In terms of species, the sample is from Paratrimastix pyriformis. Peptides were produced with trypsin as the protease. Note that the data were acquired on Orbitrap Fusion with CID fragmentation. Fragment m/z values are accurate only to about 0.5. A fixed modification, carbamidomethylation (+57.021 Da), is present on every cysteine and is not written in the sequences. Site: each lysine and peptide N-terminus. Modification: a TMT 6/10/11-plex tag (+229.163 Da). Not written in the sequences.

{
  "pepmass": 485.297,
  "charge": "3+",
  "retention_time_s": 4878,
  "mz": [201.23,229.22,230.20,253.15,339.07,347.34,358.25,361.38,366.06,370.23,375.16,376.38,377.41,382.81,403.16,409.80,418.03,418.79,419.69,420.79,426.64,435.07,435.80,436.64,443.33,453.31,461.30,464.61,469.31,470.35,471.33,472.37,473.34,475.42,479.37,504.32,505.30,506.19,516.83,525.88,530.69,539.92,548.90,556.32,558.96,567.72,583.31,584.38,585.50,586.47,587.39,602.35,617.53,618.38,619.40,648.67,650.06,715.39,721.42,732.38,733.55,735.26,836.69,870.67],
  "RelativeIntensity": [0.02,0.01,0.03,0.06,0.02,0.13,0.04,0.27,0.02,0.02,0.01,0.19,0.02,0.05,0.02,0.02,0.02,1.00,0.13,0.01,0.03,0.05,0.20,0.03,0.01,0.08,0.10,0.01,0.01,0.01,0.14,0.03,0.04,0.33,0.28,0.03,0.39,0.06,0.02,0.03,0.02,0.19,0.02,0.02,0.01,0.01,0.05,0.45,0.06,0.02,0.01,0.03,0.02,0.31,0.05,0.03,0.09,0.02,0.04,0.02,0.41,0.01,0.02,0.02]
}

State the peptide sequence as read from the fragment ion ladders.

A neutral mass of 1452.869 Da follows from the precursor at m/z 485.297 with charge 3+.

y ladder, starting at 19.018 for water plus a proton, read from the C-terminus:
y1 376.38: +357.36 = K(+229.16)
y2 505.30: +128.92 = E
y3 618.38: +113.08 = L/I
y4 733.55: +115.17 = D
From the end of the y ladder to the whole peptide (MH+): 720.33 = a gap of unknown composition

With a proton (1.007) as the starting point, the b ladder from the N-terminus reads:
b2 471.33: +470.32 = a gap that could be L/I + Q, after taking off the terminal +229.16
b3 584.38: +113.05 = L/I
b4 721.42: +137.04 = H

What the steps support is [470.32]LHDLEK; they leave the rest open. Mass does not tell L from I, so L stands for either.

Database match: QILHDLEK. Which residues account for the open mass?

470.32: (+229.16)-QI, 470.306 by calculation
Peptide mass: 1452.871 Da (calculated).

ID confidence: confident, 99%
Peak assignments: 253.15 is y2^2, 361.38 is b4^2, 376.38 is y1, 377.41 is y1 M+1, 418.79 is b5^2, 435.80 is y5^2, 453.31 is b2-18, 471.33 is b2, 472.37 is b2 M+1, 475.42 is b6^2, 479.37 is prec-18^3, 505.30 is y2, 506.19 is y2 M+1, 539.92 is b7^2 or y7-18^2, 548.90 is y7^2, 584.38 is b3, 585.50 is b3 M+1, 618.38 is y3, 619.40 is y3 M+1, 721.42 is b4, 733.55 is y4